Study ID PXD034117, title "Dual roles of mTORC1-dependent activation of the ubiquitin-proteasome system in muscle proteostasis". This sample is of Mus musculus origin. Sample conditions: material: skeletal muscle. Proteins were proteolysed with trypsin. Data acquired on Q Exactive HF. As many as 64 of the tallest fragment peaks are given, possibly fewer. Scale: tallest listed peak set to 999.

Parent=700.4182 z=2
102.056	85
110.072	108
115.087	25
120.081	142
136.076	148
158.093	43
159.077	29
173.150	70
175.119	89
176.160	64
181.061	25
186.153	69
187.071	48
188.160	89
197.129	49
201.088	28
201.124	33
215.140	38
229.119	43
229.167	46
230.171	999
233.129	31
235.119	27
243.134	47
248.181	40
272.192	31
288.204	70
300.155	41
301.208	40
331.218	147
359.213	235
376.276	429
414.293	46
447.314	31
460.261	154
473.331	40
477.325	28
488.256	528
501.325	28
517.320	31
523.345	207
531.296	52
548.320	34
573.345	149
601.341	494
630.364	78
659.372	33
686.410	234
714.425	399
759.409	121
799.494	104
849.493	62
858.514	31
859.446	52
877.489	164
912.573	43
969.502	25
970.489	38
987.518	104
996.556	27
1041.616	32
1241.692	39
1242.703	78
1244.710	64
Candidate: (+229.16)-EELLYFK(+229.16) (confident, 98%)
Elemental formula: C62[13C]8H108N10[15N]2O17 | Theoretical neutral mass: 1398.8164 Da | Intensity explained: 70% | Cleavages seen: 6 of 6
Labelled peaks: 376.276 (y1), 523.345 (y2), 686.410 (y3), 799.494 (y4), 912.573 (y5), 1041.616 (y6), 359.213 (b1), 488.256 (b2), 601.341 (b3), 714.425 (b4), 877.489 (b5), 331.218 (a1), 460.261 (a2), 573.345 (a3), 849.493 (a5), 215.140 (int(EL-CO)), 243.134 (int(EL)), 102.056 (imm. E), 120.081 (imm. F), 136.076 (imm. Y), 230.171 (intact tag)